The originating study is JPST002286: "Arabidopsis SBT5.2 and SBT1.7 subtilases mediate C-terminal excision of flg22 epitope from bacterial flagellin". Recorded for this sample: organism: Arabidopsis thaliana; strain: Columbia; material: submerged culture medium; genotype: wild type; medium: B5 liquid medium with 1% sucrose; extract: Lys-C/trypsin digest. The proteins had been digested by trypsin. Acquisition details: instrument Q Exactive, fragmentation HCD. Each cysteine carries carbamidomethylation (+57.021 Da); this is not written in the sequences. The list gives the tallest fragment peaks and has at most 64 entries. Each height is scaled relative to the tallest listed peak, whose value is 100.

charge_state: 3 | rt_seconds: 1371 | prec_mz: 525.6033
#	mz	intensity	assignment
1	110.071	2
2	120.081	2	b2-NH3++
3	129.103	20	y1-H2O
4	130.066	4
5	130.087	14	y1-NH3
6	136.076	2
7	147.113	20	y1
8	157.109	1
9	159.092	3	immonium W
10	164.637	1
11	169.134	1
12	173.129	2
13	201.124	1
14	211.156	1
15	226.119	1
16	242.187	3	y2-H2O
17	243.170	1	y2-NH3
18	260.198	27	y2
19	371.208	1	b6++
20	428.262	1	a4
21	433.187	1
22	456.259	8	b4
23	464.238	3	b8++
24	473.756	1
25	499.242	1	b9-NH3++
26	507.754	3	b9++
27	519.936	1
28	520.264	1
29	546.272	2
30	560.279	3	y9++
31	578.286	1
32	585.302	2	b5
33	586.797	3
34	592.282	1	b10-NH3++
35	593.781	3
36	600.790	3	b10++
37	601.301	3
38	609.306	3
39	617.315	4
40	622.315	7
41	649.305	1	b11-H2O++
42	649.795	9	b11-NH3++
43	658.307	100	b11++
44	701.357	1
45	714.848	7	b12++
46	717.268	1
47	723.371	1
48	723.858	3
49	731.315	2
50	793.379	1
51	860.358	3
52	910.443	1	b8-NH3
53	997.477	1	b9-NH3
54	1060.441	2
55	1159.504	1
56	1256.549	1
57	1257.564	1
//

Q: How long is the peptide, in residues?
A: Its length is 13 residues.

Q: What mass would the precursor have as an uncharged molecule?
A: Taking the proton mass 1.00728 off the m/z and then multiplying by 3 gives 1573.788 Da.

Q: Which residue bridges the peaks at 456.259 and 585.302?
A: A gap of 129.043 fits glutamate (E), residue mass 129.043.

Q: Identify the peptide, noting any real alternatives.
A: RVAEERGESWDLK
How sure: 99%
Runners-up: none found

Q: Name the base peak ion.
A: The ion b11++ gives the peak at m/z 658.307; it corresponds to the first 11 residues (RVAEERGESWD), charge 2+.

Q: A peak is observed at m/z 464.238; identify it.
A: The ion b8++ gives the peak at m/z 464.238; it corresponds to the first 8 residues (RVAEERGE), charge 2+.

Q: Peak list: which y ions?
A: y1, y2 and y9.